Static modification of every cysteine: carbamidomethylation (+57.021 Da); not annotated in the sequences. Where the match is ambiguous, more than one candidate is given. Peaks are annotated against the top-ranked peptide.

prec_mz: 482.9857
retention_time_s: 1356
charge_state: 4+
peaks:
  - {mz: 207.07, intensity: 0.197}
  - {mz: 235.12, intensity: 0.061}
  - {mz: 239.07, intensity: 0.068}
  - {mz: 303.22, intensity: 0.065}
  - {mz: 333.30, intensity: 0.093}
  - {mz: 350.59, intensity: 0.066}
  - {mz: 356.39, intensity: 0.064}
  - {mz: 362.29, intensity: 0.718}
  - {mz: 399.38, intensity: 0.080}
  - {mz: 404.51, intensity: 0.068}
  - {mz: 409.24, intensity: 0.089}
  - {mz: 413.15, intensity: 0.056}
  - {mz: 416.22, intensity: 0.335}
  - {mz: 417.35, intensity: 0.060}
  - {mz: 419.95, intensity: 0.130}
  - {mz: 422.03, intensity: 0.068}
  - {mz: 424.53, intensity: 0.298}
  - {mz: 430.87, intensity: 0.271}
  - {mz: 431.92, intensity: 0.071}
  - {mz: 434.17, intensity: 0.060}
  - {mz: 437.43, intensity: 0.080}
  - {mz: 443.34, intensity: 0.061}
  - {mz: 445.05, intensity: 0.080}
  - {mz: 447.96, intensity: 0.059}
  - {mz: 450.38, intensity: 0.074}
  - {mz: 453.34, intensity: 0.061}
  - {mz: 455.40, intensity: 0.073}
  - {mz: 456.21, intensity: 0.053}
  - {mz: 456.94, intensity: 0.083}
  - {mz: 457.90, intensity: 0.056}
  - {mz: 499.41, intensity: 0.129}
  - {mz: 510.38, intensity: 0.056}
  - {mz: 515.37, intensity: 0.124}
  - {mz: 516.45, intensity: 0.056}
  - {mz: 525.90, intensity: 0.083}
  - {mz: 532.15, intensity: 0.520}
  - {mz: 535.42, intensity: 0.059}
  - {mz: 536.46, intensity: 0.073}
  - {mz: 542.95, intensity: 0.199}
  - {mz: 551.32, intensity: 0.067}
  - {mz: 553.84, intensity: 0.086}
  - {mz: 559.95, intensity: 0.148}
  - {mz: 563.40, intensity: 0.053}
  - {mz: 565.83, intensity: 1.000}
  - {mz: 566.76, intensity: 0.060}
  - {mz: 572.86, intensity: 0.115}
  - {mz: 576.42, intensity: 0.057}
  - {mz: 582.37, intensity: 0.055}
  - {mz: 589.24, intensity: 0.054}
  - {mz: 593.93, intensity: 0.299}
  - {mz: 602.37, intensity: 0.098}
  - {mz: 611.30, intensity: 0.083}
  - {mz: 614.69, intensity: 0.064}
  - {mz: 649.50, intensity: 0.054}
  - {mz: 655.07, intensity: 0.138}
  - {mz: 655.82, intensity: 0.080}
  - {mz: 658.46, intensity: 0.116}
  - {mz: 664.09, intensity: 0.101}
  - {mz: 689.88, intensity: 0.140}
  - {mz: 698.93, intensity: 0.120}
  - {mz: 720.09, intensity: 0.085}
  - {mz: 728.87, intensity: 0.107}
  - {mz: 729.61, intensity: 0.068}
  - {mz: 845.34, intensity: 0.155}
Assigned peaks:
m/z 207.07: a2
m/z 235.12: b2
m/z 303.22: y2
m/z 333.30: y9+++
m/z 362.29: y10+++
m/z 416.22: y3
m/z 417.35: y3 isotope
m/z 430.87: y8++
m/z 499.41: y9++
m/z 515.37: y4
m/z 516.45: y4 isotope
m/z 532.15: y14+++
m/z 535.42: b9++
m/z 542.95: y10++
m/z 565.83: y15+++
m/z 602.37: y5 or b5
m/z 698.93: b13-H2O++
m/z 720.09: y13-H2O++
m/z 728.87: y13++
m/z 845.34: b7
Interpretation: SFTHEQDSHGNSSVIKR
Assignment confidence: 0.99
Modified residues: none
Elemental formula: C80H125N27O29
Theoretical neutral mass: 1927.9137 Da
Intensity explained: 54%
Bond coverage: 9 of 16
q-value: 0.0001
Protein match: BTB/POZ domain-containing protein 8 (Btbd8, D3YUB6)
Protein positions: 788-804
Stretches of unproven order: S1-F2, E5-D7, G10-S13, K16-R17

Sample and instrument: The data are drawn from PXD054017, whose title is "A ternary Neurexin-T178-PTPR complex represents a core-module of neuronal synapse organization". Species in the dataset: Mus musculus and Rattus norvegicus. Conditions of this sample: material: brain membrane fraction; genotype: NRX3 knockout; treatment: affinity purification with anti-NRX3; method: Orbitrap Elite, CID top10. Protease: trypsin. Fragment ions were generated by CID. Expect fragment mass errors of up to 0.5 m/z.